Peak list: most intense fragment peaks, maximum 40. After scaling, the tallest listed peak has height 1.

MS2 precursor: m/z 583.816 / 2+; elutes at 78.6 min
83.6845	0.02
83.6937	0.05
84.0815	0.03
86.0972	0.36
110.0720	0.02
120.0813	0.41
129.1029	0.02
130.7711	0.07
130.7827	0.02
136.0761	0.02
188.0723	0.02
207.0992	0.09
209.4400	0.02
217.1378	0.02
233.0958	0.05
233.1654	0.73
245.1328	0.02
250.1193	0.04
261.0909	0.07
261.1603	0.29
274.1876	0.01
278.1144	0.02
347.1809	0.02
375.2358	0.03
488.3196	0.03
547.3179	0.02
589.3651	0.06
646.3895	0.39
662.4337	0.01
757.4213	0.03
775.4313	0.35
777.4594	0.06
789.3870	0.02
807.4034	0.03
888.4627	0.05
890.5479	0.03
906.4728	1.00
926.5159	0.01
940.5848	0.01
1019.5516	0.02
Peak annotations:
- 274.1876: y2
- 375.2358: y3
- 488.3196: y4
- 589.3651: y5
- 646.3895: y6
- 775.4313: y7
- 906.4728: y8
- 1019.5516: y9
- 261.1603: b2
- 757.4213: y7-H2O
- 888.4627: y8-H2O
- 233.1654: a2
- 217.1378: internal IM-CO
- 233.0958: internal ME-CO
- 245.1328: internal IM
- 261.0909: internal ME
- 86.0972: imm. L/I
- 120.0813: imm. F
Peptide: FIMEGTLTRV
P(correct): 99%
Modified residues: none
Formula: C52H87N13O15S
Cleavages seen: 8 of 9
Source protein: Son of sevenless homolog 1 (SOS1, Q07889)
Taxon: Homo sapiens
Measured neutral mass: 1165.617 Da
Order not shown by the fragments: R9-V10

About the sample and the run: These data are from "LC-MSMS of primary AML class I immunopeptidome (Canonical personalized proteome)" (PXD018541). Sample species: Homo sapiens. Recorded for this sample: material: leukemic blasts; clinical group: acute myeloid leukemia; extract: MHC class I peptides. Proteolytic digestion was not part of the sample preparation. Spectra were acquired on Q Exactive HF.